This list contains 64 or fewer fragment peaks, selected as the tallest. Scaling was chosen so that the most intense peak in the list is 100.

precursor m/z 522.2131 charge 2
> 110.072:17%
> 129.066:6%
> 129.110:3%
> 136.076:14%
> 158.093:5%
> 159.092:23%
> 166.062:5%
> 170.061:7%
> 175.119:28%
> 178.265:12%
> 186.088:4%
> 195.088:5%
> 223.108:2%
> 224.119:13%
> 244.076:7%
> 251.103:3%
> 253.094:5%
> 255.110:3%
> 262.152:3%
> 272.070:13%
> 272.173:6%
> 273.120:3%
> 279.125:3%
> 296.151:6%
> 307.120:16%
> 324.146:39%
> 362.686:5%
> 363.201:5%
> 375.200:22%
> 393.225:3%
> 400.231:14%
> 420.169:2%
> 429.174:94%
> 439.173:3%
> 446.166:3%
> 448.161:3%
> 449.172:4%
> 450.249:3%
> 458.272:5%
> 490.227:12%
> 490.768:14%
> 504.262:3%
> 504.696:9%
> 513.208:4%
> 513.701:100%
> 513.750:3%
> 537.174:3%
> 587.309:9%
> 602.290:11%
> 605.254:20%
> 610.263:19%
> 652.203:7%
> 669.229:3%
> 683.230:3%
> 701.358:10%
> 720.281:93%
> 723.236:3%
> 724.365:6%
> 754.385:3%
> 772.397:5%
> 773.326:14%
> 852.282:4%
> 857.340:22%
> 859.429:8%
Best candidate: WHDDDAER
Certainty: very high
Calculated mass: 1042.4104 Da; Precursor mass error: +1.2 ppm; Cleavages seen: 6 of 7; Taxon: Rhizobium etli; Precursor neutral mass: 1042.412 Da; Stretches of unproven order: A6-E7
Identified fragments:
  175.12 y(1)
  375.20 y(3)
  490.23 y(4)
  605.25 y(5)
  720.28 y(6)
  857.34 y(7)
  429.17 y(7)++
  324.15 b(2)
  439.17 b(3)
  669.23 b(5)
  158.09 y(1)-NH3
  420.17 y(7)-H2O++
  296.15 a(2)
  513.21 precursor-H2O++
  513.70 precursor-NH3++
  253.09 int HD
  110.07 imm. H
  159.09 imm. W

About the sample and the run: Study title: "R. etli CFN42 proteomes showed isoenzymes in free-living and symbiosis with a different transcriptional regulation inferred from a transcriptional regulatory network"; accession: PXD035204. The origin of the sample is Rhizobium etli CFN 42. Sample conditions: strain: CFN42; material: free-living cells; setting: free-living culture; time: 6 h growth; medium: minimal medium with ammonium chloride and succinate. The protease used was trypsin. Spectra were acquired by HCD fragmentation; the instrument was LTQ.